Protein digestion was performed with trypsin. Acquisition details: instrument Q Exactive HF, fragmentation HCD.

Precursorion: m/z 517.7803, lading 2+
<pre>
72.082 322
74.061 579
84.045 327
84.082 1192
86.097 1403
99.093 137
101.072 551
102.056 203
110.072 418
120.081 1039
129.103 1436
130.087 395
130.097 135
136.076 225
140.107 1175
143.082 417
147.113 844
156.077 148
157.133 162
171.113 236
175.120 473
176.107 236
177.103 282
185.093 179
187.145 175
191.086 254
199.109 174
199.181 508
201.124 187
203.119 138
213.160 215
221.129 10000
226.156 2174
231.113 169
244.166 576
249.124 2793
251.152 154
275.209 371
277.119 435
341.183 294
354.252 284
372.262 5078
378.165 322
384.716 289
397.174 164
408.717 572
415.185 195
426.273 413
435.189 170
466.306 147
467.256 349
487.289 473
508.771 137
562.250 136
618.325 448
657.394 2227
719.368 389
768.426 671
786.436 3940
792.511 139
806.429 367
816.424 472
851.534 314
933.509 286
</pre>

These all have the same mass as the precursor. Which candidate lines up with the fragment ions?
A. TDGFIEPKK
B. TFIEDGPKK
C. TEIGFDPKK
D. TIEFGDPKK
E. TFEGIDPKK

E.

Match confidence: 99%
Fragment assignments: 74.061 (a1), 84.045 (imm. E-H2O), 84.082 (imm. K-NH3), 86.097 (imm. L/I), 102.056 (imm. E), 120.081 (imm. F), 129.103 (y1-H2O), 130.087 (y1-NH3), 147.113 (y1), 171.113 (int. GI), 221.129 (a2), 226.156 (int. PK), 231.113 (b2-H2O), 249.124 (b2), 275.209 (y2), 277.119 (int. FE), 341.183 (int. DPK), 354.252 (y3-H2O), 372.262 (y3), 378.165 (b3), 384.716 (y7-H2O 2+), 415.185 (int. EGID), 435.189 (b4), 467.256 (y8 2+), 487.289 (y4), 508.771 (p-H2O 2+), 657.394 (y6), 768.426 (y7-H2O), 786.436 (y7), 933.509 (y8)